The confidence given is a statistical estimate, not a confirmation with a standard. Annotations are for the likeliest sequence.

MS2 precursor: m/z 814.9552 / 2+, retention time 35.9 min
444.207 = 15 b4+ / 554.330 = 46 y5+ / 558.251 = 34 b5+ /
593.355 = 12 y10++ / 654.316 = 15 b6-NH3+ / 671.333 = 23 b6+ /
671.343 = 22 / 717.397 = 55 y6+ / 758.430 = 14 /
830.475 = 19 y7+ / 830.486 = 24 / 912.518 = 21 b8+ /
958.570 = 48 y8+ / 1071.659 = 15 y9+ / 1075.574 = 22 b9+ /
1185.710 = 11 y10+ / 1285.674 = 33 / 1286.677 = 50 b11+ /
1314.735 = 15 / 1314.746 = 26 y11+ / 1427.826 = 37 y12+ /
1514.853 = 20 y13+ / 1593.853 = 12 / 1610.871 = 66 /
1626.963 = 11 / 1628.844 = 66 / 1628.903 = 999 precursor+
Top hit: NSLENIKIYPNPVK
Reliability: high, 99%
Modifications: none
Chemical formula: C74H121N19O22
Calculated mass: 1627.8934 Da
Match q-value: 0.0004
Neutral mass: 1627.896 Da
Specificity: one end was not made by the enzyme
Residues the ladder does not order: P10-N11, P12-K14

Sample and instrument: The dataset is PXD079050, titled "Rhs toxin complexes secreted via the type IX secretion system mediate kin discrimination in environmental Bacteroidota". Taxon: Chryseobacterium nematophagum. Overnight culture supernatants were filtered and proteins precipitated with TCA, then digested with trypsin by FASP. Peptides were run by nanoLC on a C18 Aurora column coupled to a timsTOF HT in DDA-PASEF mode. Sample conditions: material: culture supernatant (secreted proteins); genotype: wild type; time: overnight culture; extract: TCA precipitation. The enzyme used for digestion was trypsin. Spectrometer: timsTOF HT.